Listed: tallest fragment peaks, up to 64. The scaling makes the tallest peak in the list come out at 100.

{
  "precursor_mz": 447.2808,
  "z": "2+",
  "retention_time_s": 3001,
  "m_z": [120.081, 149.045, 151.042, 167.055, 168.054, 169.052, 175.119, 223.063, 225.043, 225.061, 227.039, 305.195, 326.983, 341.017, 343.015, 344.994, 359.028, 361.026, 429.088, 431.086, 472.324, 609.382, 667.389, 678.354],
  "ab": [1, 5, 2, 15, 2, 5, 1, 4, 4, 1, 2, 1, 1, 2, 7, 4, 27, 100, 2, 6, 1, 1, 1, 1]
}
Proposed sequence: IIELLHR
Conf.: fairly high
Molecular formula: C41H72N12O10 | Calculated monoisotopic mass: 892.5494 Da | Precursor mass error: -2.7 ppm | Cleavages seen: 2 of 6 | Organism: Phaffia rhodozyma
Peak assignments:
y1+: 175.119
y5+: 667.389

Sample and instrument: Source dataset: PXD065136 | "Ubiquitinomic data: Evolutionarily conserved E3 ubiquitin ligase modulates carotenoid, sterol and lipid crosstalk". Organism: Phaffia rhodozyma. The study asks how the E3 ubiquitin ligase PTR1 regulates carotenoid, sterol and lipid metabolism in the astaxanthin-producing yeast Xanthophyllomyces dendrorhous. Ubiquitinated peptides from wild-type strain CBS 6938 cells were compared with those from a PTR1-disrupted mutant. Protease used: trypsin. Measured on Q Exactive HF-X (HCD).